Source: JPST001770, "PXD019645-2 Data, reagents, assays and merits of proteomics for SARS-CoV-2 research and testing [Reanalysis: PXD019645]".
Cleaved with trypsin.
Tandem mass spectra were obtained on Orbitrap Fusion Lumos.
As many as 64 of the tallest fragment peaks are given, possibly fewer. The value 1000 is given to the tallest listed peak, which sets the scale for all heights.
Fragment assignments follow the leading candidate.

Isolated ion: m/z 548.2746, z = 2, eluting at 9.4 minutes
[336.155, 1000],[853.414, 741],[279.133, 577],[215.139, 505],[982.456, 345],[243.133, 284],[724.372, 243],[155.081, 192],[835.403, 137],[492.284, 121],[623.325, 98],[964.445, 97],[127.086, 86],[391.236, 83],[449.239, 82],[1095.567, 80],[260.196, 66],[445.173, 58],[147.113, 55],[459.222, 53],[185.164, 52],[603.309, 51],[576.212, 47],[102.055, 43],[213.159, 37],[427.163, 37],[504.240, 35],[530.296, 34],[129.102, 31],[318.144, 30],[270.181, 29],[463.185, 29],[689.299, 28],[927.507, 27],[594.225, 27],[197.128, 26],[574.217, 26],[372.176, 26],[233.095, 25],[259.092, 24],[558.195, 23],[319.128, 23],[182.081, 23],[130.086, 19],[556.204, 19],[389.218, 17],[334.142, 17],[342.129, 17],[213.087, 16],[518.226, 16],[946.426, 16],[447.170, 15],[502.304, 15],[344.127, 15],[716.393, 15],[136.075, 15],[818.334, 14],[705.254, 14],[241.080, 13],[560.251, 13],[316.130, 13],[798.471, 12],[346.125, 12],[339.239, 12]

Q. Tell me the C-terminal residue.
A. Lysine, written K.

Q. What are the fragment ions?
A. 147.113 (y_1 +K), 260.196 (y_2 +L), 391.236 (y_3 +M), 492.284 (y_4 +T), 623.325 (y_5 +M), 724.372 (y_6 +T), 853.414 (y_7 +E), 982.456 (y_8 +E), 243.133 (b_2 +LE), 372.176 (b_3 +E), 129.102 (y_1-H2O), 130.086 (y_1-NH3), 835.403 (y_7-H2O), 964.445 (y_8-H2O), 818.334 (b_7-H2O), 215.139 (a_2), 233.095 (int. TM), 241.080 (int. EE-H2O), 259.092 (int. EE), 316.130 (int. TMT-H2O), 334.142 (int. TMT), 463.185 (int. ETMT), 102.055 (imm(E))

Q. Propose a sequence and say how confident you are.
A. {"LEETMTMLK": "near certain, 99%"}

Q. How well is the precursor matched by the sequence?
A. The deviation from the calculated m/z of 548.2749 is -0.5 ppm.

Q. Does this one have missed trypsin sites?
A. Missed cleavages: none.